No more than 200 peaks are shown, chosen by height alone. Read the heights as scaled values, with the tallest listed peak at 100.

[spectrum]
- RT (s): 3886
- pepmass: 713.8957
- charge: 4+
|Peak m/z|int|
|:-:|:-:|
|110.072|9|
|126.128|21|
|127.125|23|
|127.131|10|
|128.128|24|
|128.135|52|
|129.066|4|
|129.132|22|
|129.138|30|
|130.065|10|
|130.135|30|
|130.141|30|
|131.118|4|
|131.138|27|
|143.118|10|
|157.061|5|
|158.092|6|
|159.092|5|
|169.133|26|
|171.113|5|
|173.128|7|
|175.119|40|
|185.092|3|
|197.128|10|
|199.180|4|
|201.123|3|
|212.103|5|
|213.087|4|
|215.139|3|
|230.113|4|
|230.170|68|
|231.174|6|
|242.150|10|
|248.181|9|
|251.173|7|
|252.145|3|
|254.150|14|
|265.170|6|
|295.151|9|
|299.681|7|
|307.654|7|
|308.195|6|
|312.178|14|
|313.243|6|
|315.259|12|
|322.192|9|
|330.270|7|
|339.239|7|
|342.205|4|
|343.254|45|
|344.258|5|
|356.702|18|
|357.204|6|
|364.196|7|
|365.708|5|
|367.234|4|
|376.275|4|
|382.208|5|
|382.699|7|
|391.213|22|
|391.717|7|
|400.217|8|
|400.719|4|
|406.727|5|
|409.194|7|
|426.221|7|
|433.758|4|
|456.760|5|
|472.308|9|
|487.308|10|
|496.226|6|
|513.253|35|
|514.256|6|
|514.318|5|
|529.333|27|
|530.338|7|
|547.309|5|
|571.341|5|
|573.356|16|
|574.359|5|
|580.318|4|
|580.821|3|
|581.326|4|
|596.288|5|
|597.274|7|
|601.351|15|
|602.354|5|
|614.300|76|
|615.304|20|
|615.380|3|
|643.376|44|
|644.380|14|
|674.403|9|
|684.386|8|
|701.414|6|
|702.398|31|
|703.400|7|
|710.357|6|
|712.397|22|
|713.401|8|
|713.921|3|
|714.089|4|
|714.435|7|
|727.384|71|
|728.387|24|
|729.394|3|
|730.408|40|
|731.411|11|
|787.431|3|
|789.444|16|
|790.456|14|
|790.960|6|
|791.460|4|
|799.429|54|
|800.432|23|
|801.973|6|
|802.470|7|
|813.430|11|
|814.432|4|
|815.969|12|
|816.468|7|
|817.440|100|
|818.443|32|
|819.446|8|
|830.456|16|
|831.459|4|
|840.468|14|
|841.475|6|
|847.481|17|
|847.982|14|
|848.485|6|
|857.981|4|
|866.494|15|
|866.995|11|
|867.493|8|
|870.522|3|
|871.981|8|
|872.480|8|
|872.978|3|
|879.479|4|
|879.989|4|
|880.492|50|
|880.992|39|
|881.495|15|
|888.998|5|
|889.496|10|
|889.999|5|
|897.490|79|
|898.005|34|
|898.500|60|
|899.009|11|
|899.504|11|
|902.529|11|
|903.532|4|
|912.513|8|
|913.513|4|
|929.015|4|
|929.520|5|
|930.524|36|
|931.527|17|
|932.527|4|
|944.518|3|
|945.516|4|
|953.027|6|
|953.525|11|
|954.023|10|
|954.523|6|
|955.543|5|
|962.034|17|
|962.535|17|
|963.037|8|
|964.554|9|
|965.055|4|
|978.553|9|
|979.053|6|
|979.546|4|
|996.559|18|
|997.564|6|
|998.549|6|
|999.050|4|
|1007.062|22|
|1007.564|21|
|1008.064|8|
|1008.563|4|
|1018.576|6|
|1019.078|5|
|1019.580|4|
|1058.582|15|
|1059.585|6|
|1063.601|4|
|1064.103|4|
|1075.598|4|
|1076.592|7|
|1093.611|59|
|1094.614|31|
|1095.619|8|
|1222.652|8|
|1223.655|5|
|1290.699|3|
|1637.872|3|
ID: [+229.1629]-IWNSSLQTNK[+229.1629]EPVGILTSNHR
Reliability: near certain
Modified residues: a TMT 6/10/11-plex tag on the N-terminus and a TMT 6/10/11-plex tag on K10; Molecular formula: C120[13C]8H208N34[15N]2O37; Theoretical neutral mass: 2851.5710 Da; Mass error: -6.1 ppm; Share of listed intensity explained: 84%; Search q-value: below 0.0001; Protein: Carnitine O-acetyltransferase (CRAT, A0A9L0RUL7); Precursor neutral mass: 2851.554 Da; Order not shown by the fragments: N9-K10
What each peak is: 110.07: imm(H), 126.13: reporter ion, 127.13: reporter ion, 127.13: reporter ion, 128.13: reporter ion, 128.14: reporter ion, 129.13: reporter ion, 129.14: reporter ion, 130.14: reporter ion, 130.14: reporter ion, 131.14: reporter ion, 143.12: GI-CO internal, 158.09: y1-NH3+, 159.09: imm(W), 169.13: PV-CO internal, 171.11: GI internal, 173.13: SL-CO internal, 175.12: y1+, 197.13: PV internal, 201.12: SL internal, 212.10: QT-H2O internal, 215.14: LT internal, 230.11: QT internal, 230.17: whole tag, 231.17: whole tag iso1, 242.15: LQ internal, 254.15: PVG internal, 295.15: y2-NH3+, 307.65: y5++, 312.18: y2+, 315.26: a1+, 343.25: b1+, 344.26: b1+ iso1, 364.20: y6++, 367.23: PVGI internal, 409.19: y3-NH3+, 426.22: y3+, 472.31: NK[+229.1629] internal, 487.31: K[+229.1629]E internal, 496.23: y4-NH3+, 513.25: y4+, 514.26: y4+ iso1, 529.33: b2+, 530.34: b2+ iso1, 547.31: y10++, 573.36: TNK[+229.1629] internal, 574.36: TNK[+229.1629] internal iso1, 596.29: y5-H2O+, 597.27: y5-NH3+, 601.35: NK[+229.1629]E internal, 602.35: NK[+229.1629]E internal iso1, 614.30: y5+, 615.30: y5+ iso1, 615.38: a3+, 643.38: b3+, 644.38: b3+ iso1, 701.41: QTNK[+229.1629] internal, 702.40: TNK[+229.1629]E internal, 703.40: TNK[+229.1629]E internal iso1, 710.36: y6-NH3+, 727.38: y6+, 728.39: y6+ iso1, 729.39: y6+ iso2, 730.41: b4+, 731.41: b4+ iso1, 789.44: a5+, 790.46: a5+ iso1, 791.46: a5+ iso2, 799.43: b5-H2O+, 800.43: b5-H2O+ iso1, 815.97: b10++, 816.47: b10++ iso1, 817.44: b5+, 818.44: b5+ iso1, 819.45: b5+ iso2, 840.47: y7+, 841.48: y7+ iso1, 847.48: y13++, 847.98: y13++ iso1, 848.49: y13++ iso2, 871.98: b11-NH3++, 872.48: b11-NH3++ iso1, 872.98: b11-NH3++ iso2, 879.48: y8-H2O+, 880.49: b11++, 880.99: b11++ iso1, 881.50: b11++ iso2, 889.00: y14-H2O++, 889.50: y14-NH3++, 890.00: y14-NH3++ iso1, 897.49: y8+, 898.01: y14++, 898.50: y14++ iso1, 899.01: y14++ iso2, 899.50: y14++ iso3, 902.53: a6+, 903.53: a6+ iso1, 912.51: b6-H2O+, 913.51: b6-H2O+ iso1, 929.02: b12++, 929.52: b12++ iso1, 930.52: b6+, 931.53: b6+ iso1, 932.53: b6+ iso2, 953.03: y15-H2O++, 953.53: y15-NH3++, 954.02: y15-NH3++ iso1, 954.52: y15-NH3++ iso2, 962.03: y15++, 962.54: y15++ iso1, 963.04: y15++ iso2, 978.55: b13++, 979.05: b13++ iso1, 979.55: b13++ iso2, 996.56: y9+, 997.56: y9+ iso1, 998.55: b14-NH3++, 999.05: b14-NH3++ iso1, 1007.06: b14++, 1007.56: b14++ iso1, 1008.06: b14++ iso2, 1008.56: b14++ iso3, 1018.58: y16++, 1019.08: y16++ iso1, 1019.58: y16++ iso2, 1058.58: b7+, 1059.59: b7+ iso1, 1063.60: b15++, 1064.10: b15++ iso1, 1075.60: y10-H2O+, 1076.59: y10-NH3+, 1093.61: y10+, 1094.61: y10+ iso1, 1095.62: y10+ iso2, 1222.65: y11+, 1223.66: y11+ iso1

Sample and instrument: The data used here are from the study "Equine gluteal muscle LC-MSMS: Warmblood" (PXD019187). In terms of species, the sample is from Equus caballus. Digestion enzyme: trypsin. Data were collected on Q Exactive HF.